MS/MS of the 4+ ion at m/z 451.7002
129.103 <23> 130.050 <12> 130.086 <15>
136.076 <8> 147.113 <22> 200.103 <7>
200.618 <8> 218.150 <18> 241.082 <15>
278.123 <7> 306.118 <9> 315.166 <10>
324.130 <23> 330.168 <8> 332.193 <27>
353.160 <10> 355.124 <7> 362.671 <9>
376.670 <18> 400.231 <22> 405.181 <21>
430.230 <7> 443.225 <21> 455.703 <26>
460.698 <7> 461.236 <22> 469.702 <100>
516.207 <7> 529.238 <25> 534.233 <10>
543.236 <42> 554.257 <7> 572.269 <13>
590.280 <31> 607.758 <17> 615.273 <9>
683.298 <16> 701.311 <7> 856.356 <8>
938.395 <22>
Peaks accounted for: 147.11 y1; 218.15 y2; 332.19 y3; 461.24 y4; 590.28 y5; 324.13 b3; 405.18 b7^2; 938.40 b8; 469.70 b8^2; 543.24 b9^2; 607.76 b10^2; 129.10 y1-H2O; 130.09 y1-NH3; 315.17 y3-NH3; 443.23 y4-H2O; 572.27 y5-H2O; 701.31 y6-H2O; 306.12 b3-H2O; 460.70 b8-H2O^2; 534.23 b9-H2O^2; 516.21 int DRDE
Candidate: GEHVDRDEFEEENAK, secure, 99%
Mods: none | Molecular formula: C74H110N22O31 | Calculated monoisotopic mass: 1802.7707 Da | Backbone bonds with an ion: 9 of 14 | Protein: DNA-directed RNA polymerase subunit beta' (rpoC, A1B017) | Protein positions: 1272-1286 | Organism: Paracoccus denitrificans | Measured neutral mass: 1802.772 Da | Order taken from the database: G1-H3, V4-D7

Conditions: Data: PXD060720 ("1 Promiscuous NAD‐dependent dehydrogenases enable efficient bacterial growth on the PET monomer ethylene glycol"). The biological material was derived from Paracoccus denitrificans SD1. Experimental condition: material: cells. The sample was digested using trypsin. These are HCD spectra acquired on Orbitrap Exploris 480.